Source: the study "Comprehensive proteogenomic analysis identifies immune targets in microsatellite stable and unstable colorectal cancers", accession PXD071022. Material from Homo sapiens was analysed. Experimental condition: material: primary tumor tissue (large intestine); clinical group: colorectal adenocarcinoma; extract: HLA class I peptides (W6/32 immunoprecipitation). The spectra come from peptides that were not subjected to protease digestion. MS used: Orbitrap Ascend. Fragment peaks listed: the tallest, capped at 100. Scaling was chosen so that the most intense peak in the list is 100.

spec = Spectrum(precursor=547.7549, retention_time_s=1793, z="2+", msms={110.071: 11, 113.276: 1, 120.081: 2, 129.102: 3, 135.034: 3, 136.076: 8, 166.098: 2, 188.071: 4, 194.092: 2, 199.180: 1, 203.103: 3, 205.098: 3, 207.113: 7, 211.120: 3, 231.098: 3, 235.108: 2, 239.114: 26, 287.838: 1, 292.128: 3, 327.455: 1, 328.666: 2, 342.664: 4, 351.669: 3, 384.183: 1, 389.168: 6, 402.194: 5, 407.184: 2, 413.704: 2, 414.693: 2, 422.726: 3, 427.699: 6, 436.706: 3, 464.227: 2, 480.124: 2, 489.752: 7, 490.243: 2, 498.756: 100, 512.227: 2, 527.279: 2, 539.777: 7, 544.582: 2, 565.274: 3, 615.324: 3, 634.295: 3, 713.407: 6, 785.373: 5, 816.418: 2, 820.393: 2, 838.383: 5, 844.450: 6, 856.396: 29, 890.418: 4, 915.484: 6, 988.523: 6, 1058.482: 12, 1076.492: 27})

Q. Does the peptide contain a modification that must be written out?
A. No.

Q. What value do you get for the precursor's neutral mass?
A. The expression (m/z − 1.00728) × 2 evaluates to 1093.495 Da.

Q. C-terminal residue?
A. Tryptophan [W].

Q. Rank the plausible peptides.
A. HTPTGAHTSW
Estimated confidence: 99%

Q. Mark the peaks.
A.
  856.396 y8
  239.114 b2
  110.071 imm. H
  785.373 b8-H2O
  838.383 y8-H2O
  402.194 b8^2+
  342.664 b7-H2O^2+
  890.418 b9
  211.120 a2
  351.669 b7^2+
  205.098 y1
  292.128 y2
  436.706 b9-H2O^2+
  565.274 b6
  512.227 y4-H2O
  464.227 PTGAH internal

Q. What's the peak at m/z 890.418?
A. What appears at m/z 890.418 is b9, namely the first 9 residues (HTPTGAHTS), charge 1+.

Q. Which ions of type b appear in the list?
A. b2, b6, b7, b8 and b9.

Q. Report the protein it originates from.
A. Protein FAM149A (FAM149A, A5PLN7), residues 238 to 247.